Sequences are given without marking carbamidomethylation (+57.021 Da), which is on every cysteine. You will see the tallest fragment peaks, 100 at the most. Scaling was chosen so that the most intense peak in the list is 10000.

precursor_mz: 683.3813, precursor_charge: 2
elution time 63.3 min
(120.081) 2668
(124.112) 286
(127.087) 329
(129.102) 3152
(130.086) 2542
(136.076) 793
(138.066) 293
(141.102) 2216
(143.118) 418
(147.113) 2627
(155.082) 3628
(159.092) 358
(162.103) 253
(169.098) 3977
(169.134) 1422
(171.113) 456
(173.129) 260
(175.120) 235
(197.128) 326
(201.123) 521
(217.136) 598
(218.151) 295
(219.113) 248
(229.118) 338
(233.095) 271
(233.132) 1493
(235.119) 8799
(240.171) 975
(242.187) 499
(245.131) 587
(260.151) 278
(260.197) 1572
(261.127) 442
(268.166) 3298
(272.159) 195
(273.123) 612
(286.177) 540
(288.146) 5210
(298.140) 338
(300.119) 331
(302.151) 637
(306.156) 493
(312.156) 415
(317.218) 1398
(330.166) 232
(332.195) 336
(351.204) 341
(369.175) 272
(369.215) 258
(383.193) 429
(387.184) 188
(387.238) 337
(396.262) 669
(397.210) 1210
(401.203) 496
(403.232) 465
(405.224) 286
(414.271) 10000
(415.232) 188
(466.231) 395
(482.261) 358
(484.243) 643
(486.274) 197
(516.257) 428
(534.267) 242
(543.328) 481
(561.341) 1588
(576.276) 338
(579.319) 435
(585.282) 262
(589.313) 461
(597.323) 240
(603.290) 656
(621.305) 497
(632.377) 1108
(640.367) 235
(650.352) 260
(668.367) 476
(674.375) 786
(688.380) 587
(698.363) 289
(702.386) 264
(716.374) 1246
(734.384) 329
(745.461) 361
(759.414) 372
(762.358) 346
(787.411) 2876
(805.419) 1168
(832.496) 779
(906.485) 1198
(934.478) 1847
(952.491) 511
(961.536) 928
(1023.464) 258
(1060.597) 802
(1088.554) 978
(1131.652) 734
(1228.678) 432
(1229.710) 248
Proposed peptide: HPAVESIAFPGLK
Confidence in the match: secure, 99%
Formula: C64H100N16O17
Calculated mass: 1364.7452 Da
Error: +2.1 ppm
Cleavages seen: 11 of 12
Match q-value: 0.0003
Protein match: L-methionine gamma-lyase (megL, Q73KL7)
Residues: 285-297
Taxon: Treponema denticola
Residues whose order the peaks leave open: H1-P2
Peak annotations: 147.113 y1; 260.197 y2; 317.218 y3; 414.271 y4; 561.341 y5; 632.377 y6; 745.461 y7; 832.496 y8; 961.536 y9; 1060.597 y10; 1131.652 y11; 235.119 b2; 306.156 b3; 405.224 b4; 534.267 b5; 621.305 b6; 734.384 b7; 805.419 b8; 952.491 b9; 129.102 y1-18; 130.086 y1-17; 242.187 y2-18; 396.262 y4-18; 288.146 b3-18; 516.257 b5-18; 603.290 b6-18; 302.151 b6-18^2; 716.374 b7-18; 787.411 b8-18; 934.478 b9-18; 1088.554 b11-18; 674.375 precursor-18^2; 127.087 int. PG-28; 141.102 int. PA-28; 143.118 int. AV-28; 155.082 int. PG; 169.098 int. PA; 171.113 int. AV; 173.129 int. SI-28; 201.123 int. SI; 217.136 int. FP-28; 219.113 int. AF; 229.118 int. VE; 245.131 int. FP; 268.166 int. PAV; 272.159 int. SIA; 312.156 int. ESI-18; 330.166 int. ESI; 332.195 int. IAF; 397.210 int. PAVE; 401.203 int. ESIA; 415.232 int. FPGL; 484.243 int. PAVES; 597.323 int. PAVESI; 120.081 immonium F

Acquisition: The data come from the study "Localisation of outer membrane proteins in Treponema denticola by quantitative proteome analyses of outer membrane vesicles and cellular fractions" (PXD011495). The specimen is from Treponema denticola ATCC 35405. The proteins had been digested by trypsin. Precursors were fragmented using HCD; instrument: Q Exactive.